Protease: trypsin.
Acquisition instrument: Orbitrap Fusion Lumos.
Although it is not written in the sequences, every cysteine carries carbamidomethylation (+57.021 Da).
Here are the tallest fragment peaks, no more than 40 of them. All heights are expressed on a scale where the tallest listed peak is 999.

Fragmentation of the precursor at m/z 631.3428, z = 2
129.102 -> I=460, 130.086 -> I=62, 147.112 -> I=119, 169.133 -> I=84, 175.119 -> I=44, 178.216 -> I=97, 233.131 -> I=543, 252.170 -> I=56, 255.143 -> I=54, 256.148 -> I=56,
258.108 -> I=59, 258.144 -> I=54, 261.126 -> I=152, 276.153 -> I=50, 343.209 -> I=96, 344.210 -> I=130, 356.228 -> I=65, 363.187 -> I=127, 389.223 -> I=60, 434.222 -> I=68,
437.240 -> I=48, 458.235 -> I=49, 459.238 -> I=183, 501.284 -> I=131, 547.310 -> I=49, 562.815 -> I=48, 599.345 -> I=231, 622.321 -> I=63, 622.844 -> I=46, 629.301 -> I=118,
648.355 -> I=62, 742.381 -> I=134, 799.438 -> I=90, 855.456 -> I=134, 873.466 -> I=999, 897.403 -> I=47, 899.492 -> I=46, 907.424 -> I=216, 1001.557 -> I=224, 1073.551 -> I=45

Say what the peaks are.
147.11 is y1; 276.15 is y2; 363.19 is y3; 434.22 is y4; 547.31 is y5; 648.36 is y6; 873.47 is y8; 437.24 is y8 2+; 1001.56 is y9; 501.28 is y9 2+; 261.13 is b2; 389.22 is b3; 899.49 is b8; 129.10 is y1-H2O; 130.09 is y1-NH3; 258.14 is y2-H2O; 855.46 is y8-H2O; 233.13 is a2; 599.35 is precursor-CH4SO 2+

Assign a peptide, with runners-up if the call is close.
M[Oxidation]IKPQTLASEK
Probability correct: 0.99
Runners-up: none

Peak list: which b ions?
b2, b3 and b8.

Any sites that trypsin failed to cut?
It has none.

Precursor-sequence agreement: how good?
Theoretical m/z 631.3447; mass error -3.0 ppm.

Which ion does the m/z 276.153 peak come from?
m/z 276.153 = y2; the last 2 residues (EK), charge 1+.